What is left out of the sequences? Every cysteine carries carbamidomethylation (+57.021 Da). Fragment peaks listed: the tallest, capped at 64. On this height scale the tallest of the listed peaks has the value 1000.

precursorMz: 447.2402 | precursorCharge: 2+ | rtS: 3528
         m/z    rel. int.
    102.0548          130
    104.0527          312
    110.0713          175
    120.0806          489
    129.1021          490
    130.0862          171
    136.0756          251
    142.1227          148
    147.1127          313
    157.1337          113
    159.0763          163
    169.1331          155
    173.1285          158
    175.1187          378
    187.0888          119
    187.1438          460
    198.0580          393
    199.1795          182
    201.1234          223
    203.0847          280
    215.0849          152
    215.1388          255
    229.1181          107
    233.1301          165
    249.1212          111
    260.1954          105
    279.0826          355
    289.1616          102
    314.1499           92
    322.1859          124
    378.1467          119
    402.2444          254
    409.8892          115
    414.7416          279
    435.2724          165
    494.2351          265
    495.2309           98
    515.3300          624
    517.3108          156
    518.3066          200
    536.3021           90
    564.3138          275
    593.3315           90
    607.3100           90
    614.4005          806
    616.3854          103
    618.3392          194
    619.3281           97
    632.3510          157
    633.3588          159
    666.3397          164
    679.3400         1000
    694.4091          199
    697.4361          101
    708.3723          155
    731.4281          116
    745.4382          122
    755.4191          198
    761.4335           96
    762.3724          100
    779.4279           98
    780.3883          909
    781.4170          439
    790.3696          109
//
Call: LTDEIFR
Certainty: 0.99
Alternatives: none
Molecular formula: C40H64N10O13
Matched intensity: 29%
Precursor neutral mass: 892.466 Da
Peak assignments: 175.1187 [y1] | 322.1859 [y2] | 435.2724 [y3] | 564.3138 [y4] | 679.3400 [y5] | 780.3883 [y6] | 215.1388 [b2] | 762.3724 [y6-H2O] | 187.1438 [a2] | 102.0548 [imm E] | 120.0806 [imm F]

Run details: The digest was prepared with trypsin. Instrument and fragmentation method: Orbitrap Exploris 480, HCD.